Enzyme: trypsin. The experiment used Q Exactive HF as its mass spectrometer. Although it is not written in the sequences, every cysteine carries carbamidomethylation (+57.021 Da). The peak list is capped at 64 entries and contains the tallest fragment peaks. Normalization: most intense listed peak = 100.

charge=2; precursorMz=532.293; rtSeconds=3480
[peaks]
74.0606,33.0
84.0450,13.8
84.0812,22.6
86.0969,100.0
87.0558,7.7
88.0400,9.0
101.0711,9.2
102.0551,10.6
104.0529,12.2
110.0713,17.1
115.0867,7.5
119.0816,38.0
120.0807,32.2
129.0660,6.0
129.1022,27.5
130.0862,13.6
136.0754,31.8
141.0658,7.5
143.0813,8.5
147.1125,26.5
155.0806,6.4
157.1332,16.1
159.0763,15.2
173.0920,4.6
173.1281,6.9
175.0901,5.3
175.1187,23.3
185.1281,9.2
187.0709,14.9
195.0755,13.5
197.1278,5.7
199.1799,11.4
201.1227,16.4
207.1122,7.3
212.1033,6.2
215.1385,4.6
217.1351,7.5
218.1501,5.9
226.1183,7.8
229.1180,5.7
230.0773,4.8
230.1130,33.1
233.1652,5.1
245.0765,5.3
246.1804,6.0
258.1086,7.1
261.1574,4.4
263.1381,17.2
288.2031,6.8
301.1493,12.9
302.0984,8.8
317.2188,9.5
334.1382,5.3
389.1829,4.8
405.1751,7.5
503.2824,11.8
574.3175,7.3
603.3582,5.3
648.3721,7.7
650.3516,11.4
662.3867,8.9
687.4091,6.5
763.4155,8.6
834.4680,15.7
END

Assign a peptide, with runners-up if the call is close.
AASFLAEGAVK [0.99]

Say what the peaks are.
{"84.0450": "immonium E-H2O", "84.0812": "immonium K-NH3", "86.0969": "immonium L/I", "102.0551": "immonium E", "115.0867": "a2", "120.0807": "immonium F", "129.1022": "y1-H2O", "130.0862": "y1-NH3", "143.0813": "b2", "147.1125": "y1", "212.1033": "b3-H2O", "230.1130": "b3", "246.1804": "y2", "258.1086": "int AEG", "317.2188": "y3", "503.2824": "y5", "574.3175": "y6", "687.4091": "y7", "834.4680": "y8"}

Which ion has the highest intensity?
Peak m/z 86.0969 -> immonium L/I: the immonium ion of leucine or isoleucine.

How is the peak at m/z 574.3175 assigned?
Assignment for m/z 574.3175: y6, i.e. the last 6 residues (AEGAVK), charge 1+.

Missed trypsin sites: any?
Count: 0.